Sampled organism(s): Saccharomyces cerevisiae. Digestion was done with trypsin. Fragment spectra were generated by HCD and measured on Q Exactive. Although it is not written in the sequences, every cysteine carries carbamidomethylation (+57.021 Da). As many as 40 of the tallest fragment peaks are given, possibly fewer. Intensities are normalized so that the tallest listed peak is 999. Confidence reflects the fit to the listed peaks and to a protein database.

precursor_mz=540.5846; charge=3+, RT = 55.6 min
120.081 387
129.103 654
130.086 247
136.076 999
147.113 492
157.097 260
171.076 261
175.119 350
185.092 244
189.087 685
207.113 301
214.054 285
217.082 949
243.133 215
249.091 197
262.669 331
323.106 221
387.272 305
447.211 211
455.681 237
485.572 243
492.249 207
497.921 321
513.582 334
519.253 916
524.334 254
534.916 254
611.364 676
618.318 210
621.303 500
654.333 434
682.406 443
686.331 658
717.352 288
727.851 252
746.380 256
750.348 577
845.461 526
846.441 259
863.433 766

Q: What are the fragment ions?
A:
* 136.08 = imm. Y
* 175.12 = y1
* 185.09 = b2-CH4SO
* 249.09 = b2
* 262.67 = y4++
* 387.27 = y3
* 519.25 = p-CH4SO+++
* 524.33 = y4
* 534.92 = p-NH3+++
* 611.36 = y5
* 654.33 = y11-CH4SO++
* 682.41 = y6
* 686.33 = y11++
* 845.46 = y7

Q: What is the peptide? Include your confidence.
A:
  TM[Oxidation]M[Oxidation]NHQYASHVLR [0.99]

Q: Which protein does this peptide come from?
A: Nucleolar protein 9 (NOP9, P47077), residues 195 to 207.